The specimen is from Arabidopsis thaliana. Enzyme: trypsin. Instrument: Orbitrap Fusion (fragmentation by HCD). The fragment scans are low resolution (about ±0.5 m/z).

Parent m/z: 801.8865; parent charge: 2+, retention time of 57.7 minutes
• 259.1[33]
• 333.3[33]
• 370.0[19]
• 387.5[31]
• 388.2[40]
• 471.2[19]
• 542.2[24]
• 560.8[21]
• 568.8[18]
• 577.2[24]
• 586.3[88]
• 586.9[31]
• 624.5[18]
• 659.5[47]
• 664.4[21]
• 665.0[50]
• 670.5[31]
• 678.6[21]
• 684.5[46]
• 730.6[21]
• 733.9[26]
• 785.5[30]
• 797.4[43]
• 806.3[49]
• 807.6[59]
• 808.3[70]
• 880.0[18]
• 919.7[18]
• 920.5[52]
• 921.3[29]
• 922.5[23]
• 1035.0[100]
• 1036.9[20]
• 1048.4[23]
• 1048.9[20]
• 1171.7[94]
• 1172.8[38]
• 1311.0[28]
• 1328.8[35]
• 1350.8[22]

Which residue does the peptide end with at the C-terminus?
Arginine [R].

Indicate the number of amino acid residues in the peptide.
Residue count: 14.

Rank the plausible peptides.
* FQGVHDIFQGSPDR 99%

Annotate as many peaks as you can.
{"y3+": 387.5, "y6+": 659.5, "y7+": 806.3, "y8+": 919.7, "y10+": 1171.7, "y10++": 586.3, "y12++": 664.4, "b3+": 333.3, "b6+": 684.5, "b7+": 797.4, "y10+ M+1": 1172.8}